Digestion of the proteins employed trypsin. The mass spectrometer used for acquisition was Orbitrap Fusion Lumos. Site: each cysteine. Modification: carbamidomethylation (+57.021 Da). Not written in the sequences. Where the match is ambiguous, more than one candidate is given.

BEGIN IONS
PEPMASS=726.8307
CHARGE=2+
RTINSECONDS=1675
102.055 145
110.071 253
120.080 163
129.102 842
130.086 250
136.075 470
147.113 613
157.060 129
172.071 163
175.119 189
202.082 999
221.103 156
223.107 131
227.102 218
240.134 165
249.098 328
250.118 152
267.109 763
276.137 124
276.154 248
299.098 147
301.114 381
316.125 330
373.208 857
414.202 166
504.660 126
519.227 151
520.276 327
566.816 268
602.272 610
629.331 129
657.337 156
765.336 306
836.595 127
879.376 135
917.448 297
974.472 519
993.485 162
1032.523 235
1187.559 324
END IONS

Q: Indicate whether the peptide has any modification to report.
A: No reportable modification.

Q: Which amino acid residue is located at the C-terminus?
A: Lysine, written K.

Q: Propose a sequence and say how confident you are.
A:
* SNNYGPYHFPEK [secure, 99%]

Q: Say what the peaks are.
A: imm E = 102.055, imm H = 110.071, imm F = 120.080, y1-H2O+ = 129.102, y1-NH3+ = 130.086, imm Y = 136.075, y1+ = 147.113, b2+ = 202.082, int PE = 227.102, y2+ = 276.154, b3-NH3+ = 299.098, b3+ = 316.125, y3+ = 373.208, y4+ = 520.276, y5+ = 657.337, y7+ = 917.448, y8+ = 974.472

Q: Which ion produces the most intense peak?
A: mz=202.082; ion=b2+; description=the first 2 residues (SN), charge 1+